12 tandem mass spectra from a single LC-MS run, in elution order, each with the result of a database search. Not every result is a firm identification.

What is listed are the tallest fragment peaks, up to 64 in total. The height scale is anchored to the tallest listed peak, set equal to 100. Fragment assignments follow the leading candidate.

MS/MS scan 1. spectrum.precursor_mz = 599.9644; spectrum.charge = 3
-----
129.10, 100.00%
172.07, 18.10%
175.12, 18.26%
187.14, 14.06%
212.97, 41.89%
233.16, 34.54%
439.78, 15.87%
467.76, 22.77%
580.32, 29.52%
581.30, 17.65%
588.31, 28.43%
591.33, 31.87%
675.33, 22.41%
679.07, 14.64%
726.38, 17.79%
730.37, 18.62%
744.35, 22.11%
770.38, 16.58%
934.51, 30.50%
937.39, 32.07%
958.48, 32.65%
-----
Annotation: 175.12 y1, 580.32 y5, 934.51 y8, 467.76 y8 2+, 726.38 y13 2+, 172.07 b3
Suggested sequence: GGGSSSELSTPEKPPNPR at M+1
Probability correct: 90%
Elemental formula: C74H121N23O29 | Bonds covered: 5 of 17 | Organism: Bos taurus

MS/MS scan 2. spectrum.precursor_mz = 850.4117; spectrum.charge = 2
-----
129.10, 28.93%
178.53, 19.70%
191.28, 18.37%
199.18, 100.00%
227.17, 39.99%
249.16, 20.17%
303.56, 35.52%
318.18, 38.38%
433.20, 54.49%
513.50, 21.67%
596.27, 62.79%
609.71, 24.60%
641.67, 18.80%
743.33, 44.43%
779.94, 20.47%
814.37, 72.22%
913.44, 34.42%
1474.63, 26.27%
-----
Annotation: 318.18 y3, 433.20 y4, 596.27 y5, 743.33 y6, 814.37 y7, 913.44 y8, 227.17 b2, 129.10 y1-H2O, 199.18 a2
Suggested sequence: LITNSEEVAFYN[Deamidated]GNK
Probability correct: 98%
Elemental formula: C75H114N18O27 | Precursor mass error: -0.7 ppm | Bonds covered: 7 of 14 | Organism: Bos taurus

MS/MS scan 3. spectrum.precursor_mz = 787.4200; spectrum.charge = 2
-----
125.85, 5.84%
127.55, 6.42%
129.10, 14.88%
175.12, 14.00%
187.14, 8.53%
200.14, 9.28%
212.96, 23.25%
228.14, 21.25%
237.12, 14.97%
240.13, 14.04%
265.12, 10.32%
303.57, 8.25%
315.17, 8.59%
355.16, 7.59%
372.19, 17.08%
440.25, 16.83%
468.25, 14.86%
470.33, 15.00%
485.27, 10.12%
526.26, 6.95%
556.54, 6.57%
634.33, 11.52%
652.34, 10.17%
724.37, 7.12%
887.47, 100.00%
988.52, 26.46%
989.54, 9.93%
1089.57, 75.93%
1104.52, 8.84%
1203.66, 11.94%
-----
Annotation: 175.12 y1, 634.33 y4, 887.47 y7, 988.52 y8, 1089.57 y9, 372.19 b4, 485.27 b5, 240.13 b3-H2O, 355.16 b4-NH3, 468.25 b5-NH3, 200.14 int(LN-CO), 228.14 int(LN), 315.17 int(SLN)
Suggested sequence: GSLNITTPGVQIW[Dioxidation]R
Probability correct: 40%

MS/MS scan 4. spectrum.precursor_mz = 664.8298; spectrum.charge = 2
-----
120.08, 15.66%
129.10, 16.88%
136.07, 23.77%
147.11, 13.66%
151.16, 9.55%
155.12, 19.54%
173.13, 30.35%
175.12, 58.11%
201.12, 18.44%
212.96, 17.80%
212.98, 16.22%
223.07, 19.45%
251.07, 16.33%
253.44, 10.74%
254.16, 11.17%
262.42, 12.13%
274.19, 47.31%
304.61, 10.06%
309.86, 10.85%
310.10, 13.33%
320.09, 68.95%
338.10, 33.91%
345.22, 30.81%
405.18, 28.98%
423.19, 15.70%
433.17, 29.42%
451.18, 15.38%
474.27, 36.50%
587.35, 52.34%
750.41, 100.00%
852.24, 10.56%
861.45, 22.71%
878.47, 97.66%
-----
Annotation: 175.12 y1, 274.19 y2, 345.22 y3, 474.27 y4, 587.35 y5, 750.41 y6, 878.47 y7, 251.07 b2, 338.10 b3, 451.18 b4, 861.45 y7-NH3, 320.09 b3-H2O, 433.17 b4-H2O, 223.07 a2, 310.10 a3, 423.19 a4, 173.13 int(SI-CO), 201.12 int(SI), 136.07 Y immonium
Suggested sequence: C[Trioxidation]VSIQYLEAVR
Probability correct: 85%
Elemental formula: C56H93N15O20S | Precursor mass error: +0.6 ppm | Bonds covered: 9 of 10 | Organism: Bos taurus

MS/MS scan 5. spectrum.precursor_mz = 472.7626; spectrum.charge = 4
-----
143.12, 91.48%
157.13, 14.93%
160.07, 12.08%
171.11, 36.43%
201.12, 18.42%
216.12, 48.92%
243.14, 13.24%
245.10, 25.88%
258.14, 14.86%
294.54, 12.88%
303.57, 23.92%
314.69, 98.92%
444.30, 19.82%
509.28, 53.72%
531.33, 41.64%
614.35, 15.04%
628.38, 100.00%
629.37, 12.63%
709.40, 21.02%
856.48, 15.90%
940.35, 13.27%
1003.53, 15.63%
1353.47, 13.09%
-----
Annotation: 509.28 y4, 709.40 y6, 856.48 y7, 1003.53 y8, 171.11 b2, 258.14 y2-NH3, 143.12 a2
Suggested sequence: GLVAIPM[Oxidation]SVFFSLPHQK at M+1
Probability correct: 85%
Elemental formula: C89H139N21O22S | Bonds covered: 5 of 16

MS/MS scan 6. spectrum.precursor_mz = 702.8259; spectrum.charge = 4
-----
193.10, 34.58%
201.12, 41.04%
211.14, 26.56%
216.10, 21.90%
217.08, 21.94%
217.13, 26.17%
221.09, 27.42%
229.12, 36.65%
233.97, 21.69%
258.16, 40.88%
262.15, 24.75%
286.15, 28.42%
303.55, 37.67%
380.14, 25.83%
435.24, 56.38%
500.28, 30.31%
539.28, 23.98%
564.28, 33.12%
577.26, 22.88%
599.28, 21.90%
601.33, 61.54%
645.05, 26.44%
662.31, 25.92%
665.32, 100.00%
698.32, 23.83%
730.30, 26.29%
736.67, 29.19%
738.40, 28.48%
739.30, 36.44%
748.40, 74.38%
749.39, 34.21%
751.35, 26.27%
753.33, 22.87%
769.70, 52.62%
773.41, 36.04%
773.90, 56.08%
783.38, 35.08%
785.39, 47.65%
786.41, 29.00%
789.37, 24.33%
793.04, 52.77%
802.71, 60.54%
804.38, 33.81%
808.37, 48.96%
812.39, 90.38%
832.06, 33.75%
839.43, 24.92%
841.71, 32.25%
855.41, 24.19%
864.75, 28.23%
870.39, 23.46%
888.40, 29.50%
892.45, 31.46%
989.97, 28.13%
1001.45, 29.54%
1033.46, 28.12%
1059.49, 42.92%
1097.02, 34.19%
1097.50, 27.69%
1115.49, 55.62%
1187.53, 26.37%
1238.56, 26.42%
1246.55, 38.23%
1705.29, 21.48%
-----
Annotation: 435.24 y3, 564.28 y4, 665.32 y5, 812.39 y6, 229.12 b2, 753.33 b6, 1001.45 b8, 1115.49 b9, 500.28 y4-CH4SO, 601.33 y5-CH4SO, 748.40 y6-CH4SO, 1187.53 y20-H2O 2+, 201.12 a2, 380.14 int(YTD)
Suggested sequence: LDWSHNFTNMLGYTDAQFTELM[Oxidation]R at M+2
Probability correct: 90%
Elemental formula: C124H180N32O39S2 | Bonds covered: 8 of 22 | Organism: Bos taurus

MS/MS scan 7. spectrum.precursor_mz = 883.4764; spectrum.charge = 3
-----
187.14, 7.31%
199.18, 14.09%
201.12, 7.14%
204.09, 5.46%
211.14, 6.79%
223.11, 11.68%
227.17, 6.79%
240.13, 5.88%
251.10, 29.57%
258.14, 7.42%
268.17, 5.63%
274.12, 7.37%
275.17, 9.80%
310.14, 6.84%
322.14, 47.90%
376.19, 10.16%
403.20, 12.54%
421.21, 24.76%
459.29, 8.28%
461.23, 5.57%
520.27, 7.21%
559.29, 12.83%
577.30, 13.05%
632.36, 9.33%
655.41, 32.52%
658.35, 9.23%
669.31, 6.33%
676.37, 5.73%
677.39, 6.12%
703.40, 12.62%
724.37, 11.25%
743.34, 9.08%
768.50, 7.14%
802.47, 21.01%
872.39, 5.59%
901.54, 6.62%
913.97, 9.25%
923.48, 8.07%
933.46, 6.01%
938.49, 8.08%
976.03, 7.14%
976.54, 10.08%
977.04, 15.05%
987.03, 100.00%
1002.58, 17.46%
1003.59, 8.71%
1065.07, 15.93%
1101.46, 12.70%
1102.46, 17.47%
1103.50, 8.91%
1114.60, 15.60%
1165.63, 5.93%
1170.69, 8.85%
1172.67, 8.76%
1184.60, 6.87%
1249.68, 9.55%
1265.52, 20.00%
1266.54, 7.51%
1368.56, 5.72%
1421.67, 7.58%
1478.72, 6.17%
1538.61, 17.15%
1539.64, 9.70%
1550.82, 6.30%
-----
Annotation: no ion series assigned
Suggested sequence: no confident match

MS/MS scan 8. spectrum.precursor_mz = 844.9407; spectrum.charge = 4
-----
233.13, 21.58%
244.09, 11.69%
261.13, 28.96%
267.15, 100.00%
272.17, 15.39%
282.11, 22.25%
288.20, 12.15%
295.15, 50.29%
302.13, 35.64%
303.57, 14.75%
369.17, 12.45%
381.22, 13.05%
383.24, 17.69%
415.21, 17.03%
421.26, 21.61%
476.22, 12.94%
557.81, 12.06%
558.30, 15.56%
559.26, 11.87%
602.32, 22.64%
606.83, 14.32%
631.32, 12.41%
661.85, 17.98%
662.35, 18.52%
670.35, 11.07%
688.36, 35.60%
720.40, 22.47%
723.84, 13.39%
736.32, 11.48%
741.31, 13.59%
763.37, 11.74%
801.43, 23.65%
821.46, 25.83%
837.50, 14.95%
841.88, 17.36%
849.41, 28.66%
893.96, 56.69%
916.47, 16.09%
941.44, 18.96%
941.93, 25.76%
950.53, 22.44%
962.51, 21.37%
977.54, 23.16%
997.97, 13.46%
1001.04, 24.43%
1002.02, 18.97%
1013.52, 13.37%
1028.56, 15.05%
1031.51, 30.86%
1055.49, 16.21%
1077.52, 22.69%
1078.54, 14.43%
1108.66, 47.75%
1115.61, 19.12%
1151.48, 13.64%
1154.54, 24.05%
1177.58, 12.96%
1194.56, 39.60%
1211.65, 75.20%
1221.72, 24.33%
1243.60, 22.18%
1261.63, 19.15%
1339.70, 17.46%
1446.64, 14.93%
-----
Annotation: 421.26 y3, 821.46 y7, 977.54 y9, 557.81 y10 2+, 1211.65 y11, 1339.70 y12, 670.35 y12 2+, 801.43 y14 2+, 893.96 y16 2+, 1001.04 y18 2+, 261.13 b2, 476.22 b4, 736.32 b6, 849.41 b7, 962.51 b8, 1077.52 b9, 1261.63 b11, 661.85 y12-NH3 2+, 1013.52 b9-CH4SO, 1243.60 b11-H2O, 233.13 a2, 602.32 int(PYLLD), 662.35 y12-NH3 2+ isotope
Suggested sequence: M[Oxidation]LSQPYLLDPSITLGQYVQPHGVSVVDFVR at M+2
Probability correct: 99%
Elemental formula: C154H240N38O45S | Bonds covered: 16 of 29 | Organism: Bos taurus

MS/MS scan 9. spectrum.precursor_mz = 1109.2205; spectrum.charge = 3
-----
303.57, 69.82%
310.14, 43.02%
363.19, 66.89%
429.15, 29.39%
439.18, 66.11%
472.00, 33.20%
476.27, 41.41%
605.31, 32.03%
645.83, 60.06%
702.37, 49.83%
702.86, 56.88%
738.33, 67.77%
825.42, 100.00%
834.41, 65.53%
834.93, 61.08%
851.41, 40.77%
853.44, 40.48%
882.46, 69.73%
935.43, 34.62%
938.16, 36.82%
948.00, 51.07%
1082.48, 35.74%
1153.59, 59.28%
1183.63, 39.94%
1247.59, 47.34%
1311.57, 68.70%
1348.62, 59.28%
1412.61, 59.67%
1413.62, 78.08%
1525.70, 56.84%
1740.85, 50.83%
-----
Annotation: 363.19 y3, 476.27 y4, 605.31 y5, 935.43 y8, 1082.48 y9, 1311.57 y11, 1412.61 y12, 1525.70 y13, 1348.62 y12-CH4SO, 310.14 b3-NH3, 439.18 b4-NH3, 738.33 b7-NH3, 851.41 b8-NH3, 1153.59 b11-H2O, 645.83 b12-H2O 2+, 702.37 b13-H2O 2+, 702.86 b13-NH3 2+, 834.41 b15-H2O 2+, 834.93 b15-NH3 2+, 948.00 b17-NH3 2+
Suggested sequence: QPTELDALVFGHLYTILTTQM[Oxidation]TNDELSEK at M+2
Probability correct: 85%
Elemental formula: C146H231N35O51S | Bonds covered: 8 of 28 | Organism: Bos taurus

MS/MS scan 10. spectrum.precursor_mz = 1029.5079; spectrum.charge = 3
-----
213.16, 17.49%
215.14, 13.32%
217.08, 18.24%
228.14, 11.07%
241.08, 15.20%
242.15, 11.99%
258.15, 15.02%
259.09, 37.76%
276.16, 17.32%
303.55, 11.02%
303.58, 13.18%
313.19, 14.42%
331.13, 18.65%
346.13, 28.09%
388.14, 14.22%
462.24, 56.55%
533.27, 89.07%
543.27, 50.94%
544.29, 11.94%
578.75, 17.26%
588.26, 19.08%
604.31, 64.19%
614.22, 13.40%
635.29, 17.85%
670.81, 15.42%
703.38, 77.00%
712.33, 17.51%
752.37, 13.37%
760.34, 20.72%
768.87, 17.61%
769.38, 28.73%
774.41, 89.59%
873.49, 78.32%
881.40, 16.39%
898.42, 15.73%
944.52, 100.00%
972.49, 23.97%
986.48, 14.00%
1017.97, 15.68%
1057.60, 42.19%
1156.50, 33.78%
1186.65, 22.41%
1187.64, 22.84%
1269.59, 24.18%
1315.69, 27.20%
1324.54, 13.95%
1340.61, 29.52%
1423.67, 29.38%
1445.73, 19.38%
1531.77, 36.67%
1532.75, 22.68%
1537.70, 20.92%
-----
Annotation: 276.16 y2, 462.24 y3, 533.27 y4, 604.31 y5, 703.38 y6, 774.41 y7, 873.49 y8, 944.52 y9, 1057.60 y10, 1186.65 y11, 1315.69 y12, 1531.77 y14, 213.16 b2, 543.27 b5, 769.38 b7, 898.42 b8, 1156.50 b10, 1269.59 b11, 1340.61 b12, 258.15 y2-H2O, 881.40 b8-NH3, 1423.67 b13-H2O, 215.14 int(TL), 217.08 int(SE), 241.08 int(EE-H2O), 242.15 int(AVA), 259.09 int(EE), 313.19 int(AVAA), 331.13 int(SNE), 346.13 int(SEE), 388.14 int(EEE), 1187.64 y11 isotope
Suggested sequence: LVSNEPEEEELATLSEEEIAVAVAAWEK at M+1
Probability correct: 99%
Elemental formula: C135H213N31O51 | Bonds covered: 19 of 27 | Organism: Bos taurus

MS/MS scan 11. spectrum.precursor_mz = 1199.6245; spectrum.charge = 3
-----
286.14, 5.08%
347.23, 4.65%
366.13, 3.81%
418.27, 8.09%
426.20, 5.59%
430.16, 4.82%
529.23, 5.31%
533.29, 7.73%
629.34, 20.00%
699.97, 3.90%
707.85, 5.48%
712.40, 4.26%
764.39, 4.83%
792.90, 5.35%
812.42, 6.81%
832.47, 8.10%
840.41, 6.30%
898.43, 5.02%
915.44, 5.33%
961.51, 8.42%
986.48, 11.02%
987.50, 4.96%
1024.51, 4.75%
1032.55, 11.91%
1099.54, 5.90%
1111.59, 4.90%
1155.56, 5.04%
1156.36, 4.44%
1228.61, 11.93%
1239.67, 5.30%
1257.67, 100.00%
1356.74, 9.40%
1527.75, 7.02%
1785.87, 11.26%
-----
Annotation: 347.23 y3, 418.27 y4, 533.29 y5, 832.47 y8, 961.51 y9, 1032.55 y10, 1257.67 y12, 629.34 y12 2+, 1356.74 y13, 1785.87 y17, 915.44 b9, 986.48 b10, 1099.54 b11, 1228.61 b12, 1527.75 b14, 1239.67 y12-H2O, 426.20 b5-H2O, 898.43 b9-NH3, 286.14 int(LGD), 430.16 int(GDEQ)
Suggested sequence: LGGDTTQLEALEWLGLLGDEQVPQAESLVDALSK at M+1
Probability correct: 90%
Elemental formula: C158H255N39O56 | Bonds covered: 14 of 33 | Organism: Bos taurus

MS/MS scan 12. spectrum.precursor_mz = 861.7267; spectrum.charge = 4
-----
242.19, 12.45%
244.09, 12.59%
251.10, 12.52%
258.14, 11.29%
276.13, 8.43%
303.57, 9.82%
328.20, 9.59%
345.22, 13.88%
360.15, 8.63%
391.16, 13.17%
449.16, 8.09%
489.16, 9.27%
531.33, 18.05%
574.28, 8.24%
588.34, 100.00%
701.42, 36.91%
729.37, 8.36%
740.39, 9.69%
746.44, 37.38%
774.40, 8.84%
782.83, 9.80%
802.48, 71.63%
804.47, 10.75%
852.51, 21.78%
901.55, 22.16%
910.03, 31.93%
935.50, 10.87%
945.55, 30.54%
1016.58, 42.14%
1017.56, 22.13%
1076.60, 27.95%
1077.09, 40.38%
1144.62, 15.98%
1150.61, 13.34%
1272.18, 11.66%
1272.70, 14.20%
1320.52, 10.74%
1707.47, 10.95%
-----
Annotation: 345.22 y3, 531.33 y5, 588.34 y6, 701.42 y7, 802.48 y8, 901.55 y9, 1016.58 y10, 1144.62 y11, 242.19 b2, 746.44 b14 2+, 852.51 b16 2+, 910.03 b17 2+, 945.55 b18 2+, 1076.60 b20 2+, 328.20 y3-NH3, 1272.18 y24-H2O 2+, 244.09 int(QD), 258.14 int(KE), 276.13 int(FQ), 1077.09 b20 2+ isotope
Suggested sequence: IKELLTAIRPDAVALVDAFDFQDVTLGSVLGR at M+1
Probability correct: 85%
Not ruled out: IKELLTAIRPDAVALVDAFDFQ[Deamidated]DVTLGSVLGR (5%)
Elemental formula: C156H256N40O47 | Bonds covered: 14 of 31 | Organism: Bos taurus

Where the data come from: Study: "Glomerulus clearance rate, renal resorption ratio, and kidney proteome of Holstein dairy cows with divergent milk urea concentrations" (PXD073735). Organism: Bos taurus. Experimental condition: strain: German Holstein; material: kidney cortex and medulla; medium: total mixed ration, 15% crude protein. Protease used: trypsin. Measured on Q Exactive HF.